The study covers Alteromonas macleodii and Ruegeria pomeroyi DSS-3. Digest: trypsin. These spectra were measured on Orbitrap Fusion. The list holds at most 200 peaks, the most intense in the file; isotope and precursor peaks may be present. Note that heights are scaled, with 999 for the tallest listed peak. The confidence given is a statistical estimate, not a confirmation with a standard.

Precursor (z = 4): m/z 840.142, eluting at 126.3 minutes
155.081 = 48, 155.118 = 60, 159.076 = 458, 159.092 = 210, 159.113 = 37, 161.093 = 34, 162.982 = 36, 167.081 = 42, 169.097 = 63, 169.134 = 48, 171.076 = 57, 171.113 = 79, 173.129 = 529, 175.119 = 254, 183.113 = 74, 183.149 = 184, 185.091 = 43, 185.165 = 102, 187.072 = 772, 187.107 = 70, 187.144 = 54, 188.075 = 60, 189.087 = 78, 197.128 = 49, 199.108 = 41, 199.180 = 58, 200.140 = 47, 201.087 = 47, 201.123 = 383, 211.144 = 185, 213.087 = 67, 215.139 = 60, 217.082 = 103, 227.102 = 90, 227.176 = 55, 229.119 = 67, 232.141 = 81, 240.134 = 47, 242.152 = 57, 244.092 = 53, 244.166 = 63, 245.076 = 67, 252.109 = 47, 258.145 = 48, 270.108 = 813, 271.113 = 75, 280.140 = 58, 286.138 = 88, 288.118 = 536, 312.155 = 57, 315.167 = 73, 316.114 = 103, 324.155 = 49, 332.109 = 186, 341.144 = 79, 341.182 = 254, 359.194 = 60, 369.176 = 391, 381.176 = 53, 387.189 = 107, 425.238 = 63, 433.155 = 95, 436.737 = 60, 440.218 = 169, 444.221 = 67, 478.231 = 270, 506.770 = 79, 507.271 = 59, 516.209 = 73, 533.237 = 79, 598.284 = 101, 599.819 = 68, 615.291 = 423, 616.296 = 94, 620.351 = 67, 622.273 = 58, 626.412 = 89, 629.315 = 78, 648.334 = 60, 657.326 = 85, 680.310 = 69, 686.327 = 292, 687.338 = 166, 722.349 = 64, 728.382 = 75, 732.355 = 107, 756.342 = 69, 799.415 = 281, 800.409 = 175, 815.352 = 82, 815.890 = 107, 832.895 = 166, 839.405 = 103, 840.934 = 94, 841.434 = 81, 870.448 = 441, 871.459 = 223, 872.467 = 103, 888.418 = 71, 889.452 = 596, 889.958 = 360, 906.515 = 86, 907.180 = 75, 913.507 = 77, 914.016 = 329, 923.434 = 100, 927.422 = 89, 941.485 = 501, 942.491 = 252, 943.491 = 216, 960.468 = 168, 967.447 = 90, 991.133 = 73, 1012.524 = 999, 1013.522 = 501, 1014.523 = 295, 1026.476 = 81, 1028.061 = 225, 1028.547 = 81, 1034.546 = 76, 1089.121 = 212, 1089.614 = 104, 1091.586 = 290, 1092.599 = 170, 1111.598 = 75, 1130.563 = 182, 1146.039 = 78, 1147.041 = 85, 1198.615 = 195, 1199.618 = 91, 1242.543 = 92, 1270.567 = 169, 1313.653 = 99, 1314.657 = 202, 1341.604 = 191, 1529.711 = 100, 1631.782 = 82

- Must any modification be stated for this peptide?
  No reportable modification.

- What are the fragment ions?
  159.076 a2, 159.113 int SV-CO, 161.093 int TS-CO, 169.097 int SV-H2O, 171.076 int TS-H2O, 171.113 int VA, 173.129 int TV-CO, 183.113 int TV-H2O, 187.072 b2, 187.107 int SV, 188.075 b2 13C, 189.087 int TS, 201.123 int TV, 217.082 int TD, 242.152 int VAA, 245.076 int DE, 252.109 int GGH, 258.145 y2-H2O, 270.108 b3-H2O, 271.113 b3-H2O 13C, 280.140 int AHA, 286.138 int VAD, 288.118 b3, 316.114 int ADE, 332.109 int SED, 359.194 a4, 369.176 b4-H2O, 387.189 b4, 433.155 int TSED, 440.218 b5-H2O, 478.231 y4, 506.770 y10 2+, 507.271 y10 2+ 13C, 598.284 b12-H2O 2+, 599.819 y12 2+, 615.291 y5, 616.296 y5 13C, 648.334 y13-H2O 2+, 657.326 y13 2+, 686.327 y6, 799.415 y7, 815.890 y16 2+, 870.448 y8, 871.459 y8 13C, 872.467 y8 13C2, 941.485 y9, 942.491 y9 13C, 943.491 y9 13C2, 967.447 y28 3+, 991.133 y29 3+, 1012.524 y10, 1013.522 y10 13C, 1014.523 y10 13C2, 1111.598 y11, 1198.615 y12, 1199.618 y12 13C, 1313.653 y13, 1529.711 y15

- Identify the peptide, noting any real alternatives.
  * GETVADEIGGHFAQTDVTSEDSVAAAIAHAMEK: 0.98

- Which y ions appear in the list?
  y4, y5, y6, y7, y8, y9, y10, y11, y12, y13, y15, y16, y28 and y29.